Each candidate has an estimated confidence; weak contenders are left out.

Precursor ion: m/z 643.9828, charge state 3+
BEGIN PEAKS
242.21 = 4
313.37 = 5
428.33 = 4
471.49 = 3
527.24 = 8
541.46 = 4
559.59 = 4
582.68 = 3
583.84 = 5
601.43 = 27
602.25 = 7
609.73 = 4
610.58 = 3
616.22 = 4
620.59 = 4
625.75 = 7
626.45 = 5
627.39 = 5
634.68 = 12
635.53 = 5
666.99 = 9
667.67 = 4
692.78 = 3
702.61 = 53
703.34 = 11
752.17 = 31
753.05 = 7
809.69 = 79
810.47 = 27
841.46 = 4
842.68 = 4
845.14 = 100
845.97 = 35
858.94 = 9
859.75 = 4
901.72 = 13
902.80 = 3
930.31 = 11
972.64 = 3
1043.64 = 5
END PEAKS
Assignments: 666.99 y11++, 702.61 y12++, 752.17 y13++, 845.14 y15++, 901.72 y16++, 601.43 y16+++, 930.31 y17++, 242.21 b3, 313.37 b4, 428.33 b5, 527.24 b6, 616.22 b12++, 809.69 y14++ or b16++
Ranked matches:
1) AGLADVADLYLEGSDQHR - 99%
Molecular formula: C82H128N24O30
Monoisotopic mass: 1928.9228 Da
Mass error: +1.9 ppm
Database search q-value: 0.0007
Order taken from the database: D8-E12, G13-R18

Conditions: Organisms in this study: Bathymodiolus thermophilus and Bathymodiolus azoricus. Sample details: material: gill tissue. Digestion enzyme: trypsin. Fragments were measured at unit resolution, so match them within 0.5 m/z.